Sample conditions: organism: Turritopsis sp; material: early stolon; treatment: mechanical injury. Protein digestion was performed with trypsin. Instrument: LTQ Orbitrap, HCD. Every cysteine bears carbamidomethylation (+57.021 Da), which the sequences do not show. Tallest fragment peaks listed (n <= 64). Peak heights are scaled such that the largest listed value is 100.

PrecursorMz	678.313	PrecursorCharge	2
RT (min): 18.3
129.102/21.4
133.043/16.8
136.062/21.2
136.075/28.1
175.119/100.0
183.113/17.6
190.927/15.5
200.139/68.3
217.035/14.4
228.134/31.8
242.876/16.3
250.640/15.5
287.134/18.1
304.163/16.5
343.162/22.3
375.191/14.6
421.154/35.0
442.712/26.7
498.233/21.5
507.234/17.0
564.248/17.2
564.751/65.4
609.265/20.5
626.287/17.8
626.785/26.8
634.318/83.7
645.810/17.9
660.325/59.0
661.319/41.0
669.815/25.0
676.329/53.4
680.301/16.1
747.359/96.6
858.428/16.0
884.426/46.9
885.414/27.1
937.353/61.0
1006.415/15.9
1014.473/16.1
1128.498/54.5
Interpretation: NIDEHASEGVER [very high]
PTMs: none
Chemical formula: C54H86N18O23
Intensity explained: 51%
Precursor neutral mass: 1354.611 Da
Fragment matches: y1 = 175.119 | y7 = 747.359 | a2 = 200.139 | y10²⁺ = 564.751 | y10 = 1128.498 | y6 = 676.329 | y8 = 884.426 | b2 = 228.134 | y8²⁺ = 442.712 | b3 = 343.162 | y9-H2O²⁺ = 498.233 | b5 = 609.265 | y2-NH3 = 287.134 | y9²⁺ = 507.234 | y2 = 304.163 | b6 = 680.301